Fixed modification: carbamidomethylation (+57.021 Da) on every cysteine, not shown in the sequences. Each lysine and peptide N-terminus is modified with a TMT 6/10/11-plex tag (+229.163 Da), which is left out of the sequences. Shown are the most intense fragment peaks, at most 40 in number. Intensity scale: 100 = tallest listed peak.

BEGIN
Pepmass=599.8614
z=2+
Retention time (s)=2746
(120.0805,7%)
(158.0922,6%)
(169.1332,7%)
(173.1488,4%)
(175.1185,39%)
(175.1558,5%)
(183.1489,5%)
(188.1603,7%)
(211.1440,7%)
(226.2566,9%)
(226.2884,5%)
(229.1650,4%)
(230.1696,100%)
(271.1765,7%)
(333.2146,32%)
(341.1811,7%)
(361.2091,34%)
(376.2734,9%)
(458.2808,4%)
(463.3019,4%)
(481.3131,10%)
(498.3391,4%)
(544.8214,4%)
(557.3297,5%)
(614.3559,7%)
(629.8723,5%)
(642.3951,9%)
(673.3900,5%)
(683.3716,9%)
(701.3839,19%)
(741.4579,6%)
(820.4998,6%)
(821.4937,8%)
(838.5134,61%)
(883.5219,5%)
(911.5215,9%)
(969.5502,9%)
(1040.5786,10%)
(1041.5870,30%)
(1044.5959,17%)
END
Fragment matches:
y1 +R 175.1185
y4 +PLL 498.3391
y6 +GS 642.3951
y7 +V 741.4579
y8 +P 838.5134
b1 +M 361.2091
b3 +PV 557.3297
b4 +G 614.3559
b5 +S 701.3839
b7 +PL 911.5215
y1-NH3 158.0922
y2-NH3 271.1765
y4-NH3 481.3131
y8-H2O 820.4998
y8-NH3 821.4937
b5-H2O 683.3716
a1 333.2146
a5 673.3900
a7 883.5219
int. PL-CO 183.1489
int. PL 211.1440
int. PVGS 341.1811
whole tag 230.1696
Top candidate: MPVGSPLLR, near certain
Chemical formula: C51[13C]4H96N13[15N]O13S | Theoretical neutral mass: 1197.7107 Da | Intensity explained: 74% | From protein: Large ribosomal subunit protein mL66 (MRPS18A, Q9NVS2) | Protein positions: 174-182 | Taxon: Homo sapiens | Precursor neutral mass: 1197.708 Da

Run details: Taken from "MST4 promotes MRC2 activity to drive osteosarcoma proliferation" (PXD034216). Organism: Homo sapiens. Sample details: strain: SaOS-2; material: osteosarcoma cells; tmt mix: MST4 overexpression and empty vector control, three replicates each. Proteolysis was carried out with trypsin. These are HCD spectra acquired on Orbitrap Fusion.